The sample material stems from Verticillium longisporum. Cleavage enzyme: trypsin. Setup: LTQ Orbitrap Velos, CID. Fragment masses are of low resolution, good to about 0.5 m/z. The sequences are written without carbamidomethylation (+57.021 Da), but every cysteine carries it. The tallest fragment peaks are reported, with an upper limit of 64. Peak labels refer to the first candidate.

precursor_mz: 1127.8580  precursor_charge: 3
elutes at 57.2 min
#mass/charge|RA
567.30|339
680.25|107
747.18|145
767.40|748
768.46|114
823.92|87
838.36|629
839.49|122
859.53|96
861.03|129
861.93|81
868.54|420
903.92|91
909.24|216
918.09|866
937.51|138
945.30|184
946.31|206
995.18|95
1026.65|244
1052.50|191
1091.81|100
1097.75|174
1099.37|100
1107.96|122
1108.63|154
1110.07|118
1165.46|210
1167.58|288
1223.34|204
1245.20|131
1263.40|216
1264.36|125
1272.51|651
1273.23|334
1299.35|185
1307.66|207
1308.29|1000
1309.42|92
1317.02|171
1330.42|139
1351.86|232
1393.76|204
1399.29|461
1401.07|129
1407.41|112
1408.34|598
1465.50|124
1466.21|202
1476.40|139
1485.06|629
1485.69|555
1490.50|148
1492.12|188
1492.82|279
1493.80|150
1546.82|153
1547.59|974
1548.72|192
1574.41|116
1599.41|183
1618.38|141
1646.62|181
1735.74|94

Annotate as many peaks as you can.
y4 567.30 | y5 +I 680.25 | y6 +S 767.40 | y7 +A 838.36 | y8 +V 937.51 | y9 +D 1052.50 | y10 +D 1167.58 | y12 +CY 1490.50 | y13 +G 1547.59 | y14 +V 1646.62 | y14²⁺ 823.92 | y16²⁺ +NE 945.30 | y17²⁺ +V 995.18 | y21²⁺ 1245.20 | y25²⁺ 1401.07 | y27²⁺ +PA 1485.06 | y29²⁺ +DL 1599.41 | b14 1393.76 | b15 +V 1492.82 | b15²⁺ 747.18 | b17²⁺ +NE 868.54 | b18²⁺ +V 918.09 | b20²⁺ +GC 1026.65 | b21²⁺ +Y 1107.96 | b22²⁺ +D 1165.46 | b23²⁺ +D 1223.34 | b24²⁺ +V 1272.51 | b25²⁺ +A 1308.29 | b26²⁺ +S 1351.86 | b27²⁺ +I 1408.34 | b30²⁺ +DW(diox)S 1618.38 | b17-H2O²⁺ 859.53 | b18-H2O²⁺ 909.24 | b25-H2O²⁺ 1299.35 | b27-H2O²⁺ 1399.29 | y6 M+1 768.46 | y7 M+1 839.49 | b15 M+1 1493.80 | y13 M+1 1548.72

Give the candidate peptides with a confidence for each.
  LADLPAGAIASHEFVNEVGCYDDVASIDW(diox)SK: 85%

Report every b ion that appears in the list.
b14, b15, b17, b18, b20, b21, b22, b23, b24, b25, b26, b27 and b30.

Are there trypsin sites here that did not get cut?
Missed sites: 0.

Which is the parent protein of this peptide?
DUF7907 domain-containing protein (HYQ45_007955, A0A8I2ZP84), residues 202 to 232.

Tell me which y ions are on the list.
y4, y5, y6, y7, y8, y9, y10, y12, y13, y14, y16, y17, y21, y25, y27 and y29.